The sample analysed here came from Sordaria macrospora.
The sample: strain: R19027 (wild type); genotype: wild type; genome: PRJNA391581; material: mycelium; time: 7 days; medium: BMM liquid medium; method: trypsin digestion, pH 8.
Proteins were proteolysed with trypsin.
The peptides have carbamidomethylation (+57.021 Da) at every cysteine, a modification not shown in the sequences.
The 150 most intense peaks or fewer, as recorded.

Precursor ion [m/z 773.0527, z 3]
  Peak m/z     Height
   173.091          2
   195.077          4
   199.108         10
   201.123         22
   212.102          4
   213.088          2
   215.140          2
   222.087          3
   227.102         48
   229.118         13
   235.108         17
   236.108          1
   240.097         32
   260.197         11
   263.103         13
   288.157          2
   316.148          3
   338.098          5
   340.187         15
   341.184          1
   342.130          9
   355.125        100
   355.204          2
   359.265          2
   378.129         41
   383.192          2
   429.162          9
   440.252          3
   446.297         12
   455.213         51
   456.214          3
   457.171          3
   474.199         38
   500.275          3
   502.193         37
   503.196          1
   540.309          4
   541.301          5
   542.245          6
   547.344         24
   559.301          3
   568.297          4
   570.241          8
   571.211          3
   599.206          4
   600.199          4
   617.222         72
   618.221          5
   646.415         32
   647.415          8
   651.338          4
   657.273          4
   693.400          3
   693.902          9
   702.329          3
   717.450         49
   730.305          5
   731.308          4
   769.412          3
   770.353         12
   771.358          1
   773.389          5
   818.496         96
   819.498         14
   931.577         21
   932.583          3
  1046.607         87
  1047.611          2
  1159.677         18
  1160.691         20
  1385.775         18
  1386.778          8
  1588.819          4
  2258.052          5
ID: [Gln->pyro-Glu]-QQDFDISDPEIDITAVTSVLK - 0.99
Mods: cyclisation to pyroglutamate on the N-terminus
Formula: C102H161N23O38
Precursor error: -0.4 ppm
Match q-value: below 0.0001
Peak labels:
  355.125 b3
  818.496 y8
  1046.607 y10
  617.222 b5
  455.213 internal DPEI
  717.450 y7
  227.102 internal PE
  378.129 internal DFD
  474.199 a4
  502.193 b4
  240.097 b2
  646.415 y6
  547.344 y5
  201.123 internal IS
  931.577 y9
  1385.775 y13
  235.108 internal DF-CO
  340.187 internal PEI
  819.498 y8 iso1
  229.118 internal DI
  263.103 internal DF
  446.297 y4
  260.197 y2
  199.108 internal PE-CO
  429.162 internal SDPE
  342.130 internal DPE
  1386.778 y13 iso1
  647.415 y6 iso1
  618.221 b5 iso1
  730.305 b6
  338.098 b3-NH3
  600.199 b5-NH3
  731.308 b6 iso1
  212.102 a2
  568.297 internal PEIDI
  599.206 b5-H2O
  222.087 b2-H2O
  932.583 y9 iso1
  693.400 y13^2
  456.214 internal DPEI iso1
  316.148 internal DIS
  213.088 internal DP
  1047.611 y10 iso1
  288.157 internal VTS
  173.091 internal TA
  359.265 y3
  215.140 y4-NH3^2
  503.196 b4 iso1
  236.108 internal DF-CO iso1